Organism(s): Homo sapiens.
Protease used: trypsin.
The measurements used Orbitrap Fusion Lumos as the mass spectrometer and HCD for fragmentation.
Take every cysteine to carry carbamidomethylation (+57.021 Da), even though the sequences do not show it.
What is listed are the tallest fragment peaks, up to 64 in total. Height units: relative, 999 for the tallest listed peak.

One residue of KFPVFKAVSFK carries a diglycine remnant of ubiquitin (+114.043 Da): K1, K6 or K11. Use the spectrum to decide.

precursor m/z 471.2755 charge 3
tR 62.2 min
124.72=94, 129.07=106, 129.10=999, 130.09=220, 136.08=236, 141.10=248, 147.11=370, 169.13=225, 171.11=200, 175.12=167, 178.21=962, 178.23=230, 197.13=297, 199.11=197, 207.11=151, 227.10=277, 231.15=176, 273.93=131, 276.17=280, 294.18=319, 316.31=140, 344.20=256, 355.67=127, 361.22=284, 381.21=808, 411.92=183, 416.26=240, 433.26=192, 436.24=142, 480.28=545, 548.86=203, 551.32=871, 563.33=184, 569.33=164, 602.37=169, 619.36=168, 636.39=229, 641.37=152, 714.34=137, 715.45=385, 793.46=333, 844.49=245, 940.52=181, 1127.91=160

So it is K6: KFPVFK[+114.0429]AVSFK. There is a fit between b2 at 276.17, y6 at 793.46 and y7 at 940.52 and K6, and none between b2 at 276.17, y6 at 793.46 and y7 at 940.52 and K1. Looking at y3 at 381.21, y4 at 480.28 and y5 at 551.32, the match is with K6, not with K11.

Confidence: high, 99%
Identified fragments: 129.10 = y1-H2O; 551.32 = y5; 381.21 = y3; 480.28 = y4; 147.11 = y1; 793.46 = y6; 294.18 = y2; 276.17 = b2; 344.20 = internal-FPV; 130.09 = y1-NH3; 940.52 = y7; 619.36 = b5